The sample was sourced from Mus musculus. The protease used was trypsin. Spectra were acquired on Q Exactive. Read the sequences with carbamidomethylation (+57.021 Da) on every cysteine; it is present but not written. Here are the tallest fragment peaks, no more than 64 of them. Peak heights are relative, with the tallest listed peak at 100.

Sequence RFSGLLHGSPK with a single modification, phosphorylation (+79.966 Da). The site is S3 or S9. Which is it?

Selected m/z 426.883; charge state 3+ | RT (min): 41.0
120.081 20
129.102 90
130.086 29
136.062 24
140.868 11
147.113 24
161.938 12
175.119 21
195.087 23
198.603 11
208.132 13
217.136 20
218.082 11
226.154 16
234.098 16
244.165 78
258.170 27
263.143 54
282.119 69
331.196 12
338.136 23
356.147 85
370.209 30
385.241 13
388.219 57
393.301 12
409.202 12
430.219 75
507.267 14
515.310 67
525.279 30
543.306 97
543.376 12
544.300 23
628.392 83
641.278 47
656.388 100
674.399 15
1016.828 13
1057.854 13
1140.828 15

Ion evidence (y5++ at 263.143, y4 at 388.219 and b5 at 641.278) fits S3, not S9. Answer: S3 (RFS[Phospho]GLLHGSPK).

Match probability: 99%
Explained peaks: immonium F (120.081) | y1-H2O (129.102) | y1-NH3 (130.086) | y1 (147.113) | HG internal (195.087) | y2-H2O (226.154) | y2 (244.165) | y5++ (263.143) | HGS internal (282.119) | y3 (331.196) | y4-H2O (370.209) | y4 (388.219) | b4-H3PO4 (430.219) | y5-H2O (507.267) | y5 (525.279) | b5-H3PO4 (543.306) | b5 (641.278) | b6-H3PO4 (656.388)